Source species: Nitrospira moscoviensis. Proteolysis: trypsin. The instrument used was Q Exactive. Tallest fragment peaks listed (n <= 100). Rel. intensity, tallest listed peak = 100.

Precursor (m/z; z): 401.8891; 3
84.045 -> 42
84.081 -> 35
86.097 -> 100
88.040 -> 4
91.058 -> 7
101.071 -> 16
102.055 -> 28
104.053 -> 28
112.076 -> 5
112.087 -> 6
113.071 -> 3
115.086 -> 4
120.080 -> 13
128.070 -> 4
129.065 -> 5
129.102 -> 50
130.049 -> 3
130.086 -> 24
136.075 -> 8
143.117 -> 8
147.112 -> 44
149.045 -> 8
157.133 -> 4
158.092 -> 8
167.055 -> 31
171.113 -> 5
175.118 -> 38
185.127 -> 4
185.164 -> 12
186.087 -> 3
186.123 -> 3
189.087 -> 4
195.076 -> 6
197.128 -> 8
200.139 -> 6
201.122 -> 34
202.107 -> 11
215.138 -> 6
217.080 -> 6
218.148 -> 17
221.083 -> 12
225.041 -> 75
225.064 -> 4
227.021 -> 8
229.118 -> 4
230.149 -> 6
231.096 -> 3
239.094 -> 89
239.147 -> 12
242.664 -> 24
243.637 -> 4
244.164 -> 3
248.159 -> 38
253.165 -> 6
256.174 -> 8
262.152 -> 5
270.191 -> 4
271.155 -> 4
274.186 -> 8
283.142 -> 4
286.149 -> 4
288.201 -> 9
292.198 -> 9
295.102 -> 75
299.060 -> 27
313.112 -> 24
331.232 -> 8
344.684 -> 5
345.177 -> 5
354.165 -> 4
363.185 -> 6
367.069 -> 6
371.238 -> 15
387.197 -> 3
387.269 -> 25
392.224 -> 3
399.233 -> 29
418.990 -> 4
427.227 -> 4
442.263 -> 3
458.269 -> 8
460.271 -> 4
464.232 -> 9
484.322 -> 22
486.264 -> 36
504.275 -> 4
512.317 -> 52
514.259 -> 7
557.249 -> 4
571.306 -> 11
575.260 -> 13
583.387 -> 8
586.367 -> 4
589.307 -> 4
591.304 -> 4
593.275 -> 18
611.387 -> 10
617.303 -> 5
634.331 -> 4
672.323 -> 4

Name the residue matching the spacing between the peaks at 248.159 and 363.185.
A difference of 115.026 is observed; it matches aspartate (D), residue mass 115.027.

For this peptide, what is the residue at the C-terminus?
K, that is, lysine.

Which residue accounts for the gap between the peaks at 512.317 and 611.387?
The gap equals 99.070 and corresponds to valine (V), which has a residue mass of 99.068.

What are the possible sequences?
  LRELVETDTK	0.99

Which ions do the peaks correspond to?
84.045  imm(E-H2O)
84.081  imm(K-NH3)
86.097  imm(L/I)
88.040  imm(D)
102.055  imm(E)
112.087  imm(R-NH3)
129.102  y1-H2O
130.086  y1-NH3
147.112  y1
230.149  y2-H2O
248.159  y2
253.165  b2-NH3
270.191  b2
345.177  y3-H2O
363.185  y3
371.238  a3
399.233  b3
464.232  y4
484.322  a4
512.317  b4
575.260  y5-H2O
583.387  a5
593.275  y5
611.387  b5
Further peaks fit a co-eluting peptide: VRTEMQELAK (3+, m/z 402.22): y2 218.148, b2 256.174, y3 331.232, y4 460.271, b4 486.264, b5 617.303